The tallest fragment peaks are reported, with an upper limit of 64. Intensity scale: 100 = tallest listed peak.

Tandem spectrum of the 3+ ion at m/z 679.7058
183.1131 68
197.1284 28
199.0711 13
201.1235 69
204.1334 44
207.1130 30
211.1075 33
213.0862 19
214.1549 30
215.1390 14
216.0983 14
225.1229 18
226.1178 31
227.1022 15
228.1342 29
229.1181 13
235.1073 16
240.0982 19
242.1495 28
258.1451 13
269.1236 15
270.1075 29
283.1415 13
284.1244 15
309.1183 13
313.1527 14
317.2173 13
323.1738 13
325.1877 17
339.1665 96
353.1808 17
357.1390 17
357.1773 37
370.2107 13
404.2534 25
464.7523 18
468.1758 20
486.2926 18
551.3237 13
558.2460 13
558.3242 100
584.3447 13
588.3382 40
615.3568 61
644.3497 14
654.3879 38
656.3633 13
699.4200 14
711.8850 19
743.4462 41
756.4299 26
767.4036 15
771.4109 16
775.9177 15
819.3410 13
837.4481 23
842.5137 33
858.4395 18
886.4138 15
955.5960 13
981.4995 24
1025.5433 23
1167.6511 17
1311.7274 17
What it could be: unidentified
Precursor neutral mass: 2036.096 Da

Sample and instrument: The digest was prepared with trypsin. Instrument and fragmentation method: Q Exactive, HCD.